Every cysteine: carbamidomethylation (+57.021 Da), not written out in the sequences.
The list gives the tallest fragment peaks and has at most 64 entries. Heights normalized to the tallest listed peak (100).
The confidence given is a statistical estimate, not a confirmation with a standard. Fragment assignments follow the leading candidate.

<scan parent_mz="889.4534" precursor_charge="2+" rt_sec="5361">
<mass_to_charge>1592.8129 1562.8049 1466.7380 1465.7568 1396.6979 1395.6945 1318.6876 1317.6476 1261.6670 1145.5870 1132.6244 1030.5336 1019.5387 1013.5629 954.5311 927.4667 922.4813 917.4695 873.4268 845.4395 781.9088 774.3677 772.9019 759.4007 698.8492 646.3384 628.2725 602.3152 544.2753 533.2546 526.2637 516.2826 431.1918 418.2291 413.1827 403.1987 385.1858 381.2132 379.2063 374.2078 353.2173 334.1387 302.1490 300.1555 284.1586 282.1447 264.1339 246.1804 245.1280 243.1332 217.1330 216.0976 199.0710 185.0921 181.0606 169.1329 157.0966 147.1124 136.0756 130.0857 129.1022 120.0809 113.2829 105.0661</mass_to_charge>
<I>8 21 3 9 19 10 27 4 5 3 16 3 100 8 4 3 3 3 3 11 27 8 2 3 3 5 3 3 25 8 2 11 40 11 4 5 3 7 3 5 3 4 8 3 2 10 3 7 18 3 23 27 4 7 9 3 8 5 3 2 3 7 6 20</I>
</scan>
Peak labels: y(1) = 147.1124; y(2) = 246.1804; y(4) = 418.2291; y(5) = 533.2546; y(6) = 646.3384; y(8) = 922.4813; y(9) = 1019.5387; y(10) = 1132.6244; y(11) = 1261.6670; y(12) = 1318.6876; y(13) = 1465.7568; y(14) = 1562.8049; y(14)^2+ = 781.9088; b(2) = 216.0976; y(1)-18 = 129.1022; y(1)-17 = 130.0857; y(14)-18^2+ = 772.9019; b(2)-17 = 199.0710; b(6)-18 = 628.2725; int. PF-28 = 217.1330; int. Q[+0.9840]I = 243.1332; int. PF = 245.1280; int. GQ[+0.9840]I = 300.1555; int. PFG = 302.1490; int. FGQ[+0.9840] = 334.1387; int. IPY = 374.2078; int. PFGQ[+0.9840] = 431.1918; int. PFGQ[+0.9840]I = 544.2753; int. PYIID = 602.3152; immonium F = 120.0809; immonium Y = 136.0756
Best match: SQPFGQ[+0.9840]IPYIIDGDVK
Confidence in the match: 99%
Formula: C82H124N18O26
Intensity explained: 68%
Bonds covered: 12 of 15
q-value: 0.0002
Organism: Marchantia polymorpha
Stretches of unproven order: S1-Q2, Y9-I10, G13-D14

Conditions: Sample source (organism): Marchantia polymorpha. Experimental condition: run type: fraction series; material: thallus with rhizoids; pooled conditions: Tak-1, Tak-2, Mpfer-1, Mpmri-1; extract: strong cation exchange fractionation; fraction: SCX fraction 5. The digest was prepared with trypsin. Fragmentation was carried out by HCD, with Q Exactive Plus as the instrument.